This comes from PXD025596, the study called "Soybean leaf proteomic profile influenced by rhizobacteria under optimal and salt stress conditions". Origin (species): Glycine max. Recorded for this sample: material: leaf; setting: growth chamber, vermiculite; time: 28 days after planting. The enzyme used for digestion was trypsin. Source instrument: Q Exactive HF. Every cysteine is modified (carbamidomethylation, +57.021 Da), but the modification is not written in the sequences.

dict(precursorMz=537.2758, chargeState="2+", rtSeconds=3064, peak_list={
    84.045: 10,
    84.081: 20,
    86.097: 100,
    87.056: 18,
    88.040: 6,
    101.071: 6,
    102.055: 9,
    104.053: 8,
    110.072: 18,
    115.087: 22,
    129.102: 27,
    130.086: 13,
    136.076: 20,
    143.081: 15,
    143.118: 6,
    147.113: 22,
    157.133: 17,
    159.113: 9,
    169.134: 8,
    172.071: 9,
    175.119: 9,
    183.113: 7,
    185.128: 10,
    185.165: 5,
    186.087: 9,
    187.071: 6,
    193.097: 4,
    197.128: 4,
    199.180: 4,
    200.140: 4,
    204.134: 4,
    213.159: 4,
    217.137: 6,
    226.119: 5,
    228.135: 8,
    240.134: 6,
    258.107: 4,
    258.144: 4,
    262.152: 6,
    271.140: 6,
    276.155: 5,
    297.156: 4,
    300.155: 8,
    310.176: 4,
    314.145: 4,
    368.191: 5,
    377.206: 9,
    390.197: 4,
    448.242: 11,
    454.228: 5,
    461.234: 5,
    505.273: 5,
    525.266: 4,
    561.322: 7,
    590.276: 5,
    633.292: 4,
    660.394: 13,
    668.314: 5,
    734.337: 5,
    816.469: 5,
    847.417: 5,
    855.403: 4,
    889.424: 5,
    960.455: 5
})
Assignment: IADALEANEK (near certain, 99%)
Modified residues: none
Intensity explained: 48%
Backbone bonds with an ion: 8 of 9
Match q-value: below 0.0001
Protein's organism: Glycine max
Observed mass: 1072.537 Da
Fragment matches: [(147.11, "y(1) +K"), (276.16, "y(2) +E"), (390.20, "y(3) +N"), (461.23, "y(4) +A"), (590.28, "y(5) +E"), (889.42, "y(8) +DAL"), (960.46, "y(9) +A"), (185.13, "b(2) +IA"), (300.16, "b(3) +D"), (129.10, "y(1)-H2O"), (130.09, "y(1)-NH3"), (258.14, "y(2)-H2O"), (157.13, "a(2)"), (258.11, "int ADA"), (84.05, "E-H2O immonium"), (84.08, "K-NH3 immonium"), (86.10, "L/I immonium"), (87.06, "N immonium"), (88.04, "D immonium"), (102.06, "E immonium")]
Apparently also in the isolation window: AANGVVIATEK, 2+, precursor 536.80. Ions: b(2) 143.08, b(4) 314.15, y(4) 448.24, y(5) 561.32, y(6) 660.39